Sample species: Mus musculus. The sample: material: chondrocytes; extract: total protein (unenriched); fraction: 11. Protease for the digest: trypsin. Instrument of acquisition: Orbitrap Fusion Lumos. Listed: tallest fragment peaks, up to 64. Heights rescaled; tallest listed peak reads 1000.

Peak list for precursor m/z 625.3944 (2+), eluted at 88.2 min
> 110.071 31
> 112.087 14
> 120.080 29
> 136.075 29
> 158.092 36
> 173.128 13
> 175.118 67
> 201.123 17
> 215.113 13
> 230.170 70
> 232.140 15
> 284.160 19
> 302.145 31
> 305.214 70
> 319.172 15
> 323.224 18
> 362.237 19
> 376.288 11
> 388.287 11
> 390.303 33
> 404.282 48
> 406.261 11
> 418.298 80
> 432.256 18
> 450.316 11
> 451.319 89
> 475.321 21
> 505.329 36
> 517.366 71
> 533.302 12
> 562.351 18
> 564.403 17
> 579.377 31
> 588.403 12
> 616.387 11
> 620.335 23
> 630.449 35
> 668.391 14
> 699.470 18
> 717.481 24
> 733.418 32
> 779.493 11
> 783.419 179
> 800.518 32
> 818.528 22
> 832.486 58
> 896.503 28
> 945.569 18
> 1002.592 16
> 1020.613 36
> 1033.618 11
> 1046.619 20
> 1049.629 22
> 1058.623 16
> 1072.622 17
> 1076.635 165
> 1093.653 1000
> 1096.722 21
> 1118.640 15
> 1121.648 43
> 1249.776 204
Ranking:
* [+304.2071]-LVLSTLSGR | confident, 99%
Formula: C49[13C]7H101N13[15N]2O16 | Monoisotopic mass: 1248.7726 Da | Precursor error: +1.3 ppm | Matched intensity: 30% | Cleavages seen: 8 of 8 | Source protein: RNA 3'-terminal phosphate cyclase-like protein (Rcl1, Q9JJT0) | Order not fixed by the main ion series: none
Peak labels: 112.087 [R-NH3 immonium], 158.092 [y1-NH3], 175.118 [y1], 215.113 [y2-NH3], 232.140 [y2], 302.145 [y3-NH3], 305.214 [intact tag], 319.172 [y3], 390.303 [a1], 418.298 [b1], 432.256 [y4], 517.366 [b2], 533.302 [y5], 616.387 [parent-H2O++], 620.335 [y6], 630.449 [b3], 699.470 [b4-H2O], 717.481 [b4], 733.418 [y7], 800.518 [b5-H2O], 818.528 [b5], 832.486 [y8], 1249.776 [parent]